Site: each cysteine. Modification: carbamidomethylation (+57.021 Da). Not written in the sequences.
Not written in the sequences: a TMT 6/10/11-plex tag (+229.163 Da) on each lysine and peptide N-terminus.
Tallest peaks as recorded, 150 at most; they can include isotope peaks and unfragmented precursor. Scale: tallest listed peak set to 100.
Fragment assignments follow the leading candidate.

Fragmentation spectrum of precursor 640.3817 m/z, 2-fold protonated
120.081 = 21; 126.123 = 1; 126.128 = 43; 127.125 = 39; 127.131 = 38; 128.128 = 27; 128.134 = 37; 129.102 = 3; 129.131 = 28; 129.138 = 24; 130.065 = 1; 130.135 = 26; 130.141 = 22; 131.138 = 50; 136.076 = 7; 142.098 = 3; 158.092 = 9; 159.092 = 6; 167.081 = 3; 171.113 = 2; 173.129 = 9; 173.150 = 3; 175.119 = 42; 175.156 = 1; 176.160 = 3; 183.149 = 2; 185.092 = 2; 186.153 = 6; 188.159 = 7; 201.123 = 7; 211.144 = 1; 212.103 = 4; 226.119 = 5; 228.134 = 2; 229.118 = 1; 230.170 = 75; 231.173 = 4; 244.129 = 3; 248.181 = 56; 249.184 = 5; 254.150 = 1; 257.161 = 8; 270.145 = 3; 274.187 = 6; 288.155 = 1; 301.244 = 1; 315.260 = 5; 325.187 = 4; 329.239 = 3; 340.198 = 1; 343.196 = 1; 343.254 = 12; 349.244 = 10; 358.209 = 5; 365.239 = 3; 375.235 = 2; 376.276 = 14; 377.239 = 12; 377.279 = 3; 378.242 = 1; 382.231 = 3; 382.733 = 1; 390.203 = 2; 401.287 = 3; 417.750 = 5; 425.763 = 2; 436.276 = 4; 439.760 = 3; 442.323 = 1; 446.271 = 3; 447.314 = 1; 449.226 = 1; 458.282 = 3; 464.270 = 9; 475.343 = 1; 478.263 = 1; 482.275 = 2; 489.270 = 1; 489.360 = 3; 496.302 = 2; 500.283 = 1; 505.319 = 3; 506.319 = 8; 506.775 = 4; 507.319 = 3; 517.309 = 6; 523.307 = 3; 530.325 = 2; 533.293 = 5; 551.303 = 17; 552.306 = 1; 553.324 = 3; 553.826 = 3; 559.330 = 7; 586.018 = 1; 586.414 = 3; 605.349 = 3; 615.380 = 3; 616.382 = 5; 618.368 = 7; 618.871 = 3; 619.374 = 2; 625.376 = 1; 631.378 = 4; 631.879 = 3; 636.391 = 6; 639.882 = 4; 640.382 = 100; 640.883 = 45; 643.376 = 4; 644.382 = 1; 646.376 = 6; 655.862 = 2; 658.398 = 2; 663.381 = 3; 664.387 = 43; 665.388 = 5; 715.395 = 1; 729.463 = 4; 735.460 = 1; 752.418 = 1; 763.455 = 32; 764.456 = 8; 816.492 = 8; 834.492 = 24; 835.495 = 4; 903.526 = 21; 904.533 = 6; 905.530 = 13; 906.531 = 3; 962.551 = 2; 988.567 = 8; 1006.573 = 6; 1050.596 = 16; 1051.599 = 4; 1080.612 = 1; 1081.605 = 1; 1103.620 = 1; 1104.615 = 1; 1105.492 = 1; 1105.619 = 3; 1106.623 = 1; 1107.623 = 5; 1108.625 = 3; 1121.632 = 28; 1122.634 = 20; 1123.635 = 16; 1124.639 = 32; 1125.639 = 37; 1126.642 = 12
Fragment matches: 640.382 prec²⁺, 230.170 intact tag, 131.138 reporter, 640.883 prec²⁺ M+1, 126.128 reporter, 664.387 b4, 175.119 y1, 127.125 reporter, 127.131 reporter, 128.134 reporter, 763.455 b5, 129.131 reporter, 128.128 reporter, 130.135 reporter, 129.138 reporter, 834.492 b6, 130.141 reporter, 903.526 y9, 120.081 immonium F, 551.303 b3, 905.530 b7, 377.239 b1, 349.244 a1, 158.092 y1-NH3, 173.129 internal SL-CO, 464.270 b2, 988.567 b8-H2O, 764.456 b5 M+1, 816.492 y8, 257.161 y2-NH3, 201.123 internal SL, 1006.573 b8, 646.376 b4-H2O, 517.309 y5, 636.391 a4, 904.533 y9 M+1, 274.187 y2, 616.382 y6, 665.388 b4 M+1, 226.119 internal AAT-H2O, 358.209 y3-NH3, 533.293 b3-H2O, 835.495 b6 M+1, 231.173 intact tag M+1, 436.276 a2, 729.463 y7, 631.378 prec-H2O²⁺, 270.145 internal SSL-H2O, 523.307 a3, 446.271 y4, 906.531 b7 M+1, 365.239 y7²⁺, 244.129 internal AAT, 631.879 prec-H2O²⁺ M+1, 171.113 internal VA, 375.235 y3, 288.155 internal SSL, 735.460 a5, 552.306 b3 M+1, 126.123 reporter, 343.196 internal VAAT, 500.283 y5-NH3, 378.242 b1 M+1
Proposed sequence: FSSLVAATVR
ID confidence: almost certain
Next best: none in contention
Mods: only the fixed ones | Calculated mass: 1278.7499 Da | Precursor mass error: -0.8 ppm | Explained intensity: 68% | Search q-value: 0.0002 | Protein match: Hexokinase-3 (HK3, P52790) | Protein's organism: Homo sapiens | Observed mass: 1278.749 Da | Order not shown by the fragments: none

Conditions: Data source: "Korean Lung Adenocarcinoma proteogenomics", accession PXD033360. The sample derives from Homo sapiens. Sample conditions: material: lung tissue; clinical group: never-smoker lung adenocarcinoma without EGFR or ALK alteration; extract: tryptic peptides, high-pH reversed-phase fraction, global proteome; fraction: 24. The protein sample was treated with trypsin for digestion. The mass spectrometer used was Q Exactive, with HCD as the fragmentation method.